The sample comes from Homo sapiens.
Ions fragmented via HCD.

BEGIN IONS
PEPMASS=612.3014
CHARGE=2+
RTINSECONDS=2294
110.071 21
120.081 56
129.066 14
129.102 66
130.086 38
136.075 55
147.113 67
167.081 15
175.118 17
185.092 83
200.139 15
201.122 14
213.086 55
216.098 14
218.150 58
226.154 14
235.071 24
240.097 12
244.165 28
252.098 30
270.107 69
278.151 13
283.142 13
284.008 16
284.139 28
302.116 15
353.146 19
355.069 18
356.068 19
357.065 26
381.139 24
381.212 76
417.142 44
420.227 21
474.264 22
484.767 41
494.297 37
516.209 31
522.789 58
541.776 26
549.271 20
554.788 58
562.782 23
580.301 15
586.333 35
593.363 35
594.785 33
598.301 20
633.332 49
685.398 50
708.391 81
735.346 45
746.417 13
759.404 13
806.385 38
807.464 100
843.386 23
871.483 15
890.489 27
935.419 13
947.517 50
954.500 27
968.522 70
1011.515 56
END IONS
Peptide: DPGM[+15.9949]VDVLYAK (prob. 99%)
Molecular formula: C54H86N12O18S
Calculated monoisotopic mass: 1222.5904 Da
Error: -1.7 ppm
Explained intensity: 57%
Precursor neutral mass: 1222.588 Da
Residues whose order the peaks leave open: none
Matched peaks:
129.102,y1-18
130.086,y1-17
136.075,imm. Y
147.113,y1
185.092,a2
200.139,y2-18
201.122,y2-17
213.086,b2
218.150,y2
252.098,b3-18
270.107,b3
302.116,internal PGM[+15.9949]
353.146,b4-64
381.212,y3
417.142,b4
494.297,y4
516.209,b5
522.789,y10-64^2
554.788,y10^2
580.301,p-64^2
593.363,y5
708.391,y6
807.464,y7
843.386,b8
947.517,y9-64
954.500,y8
1011.515,y9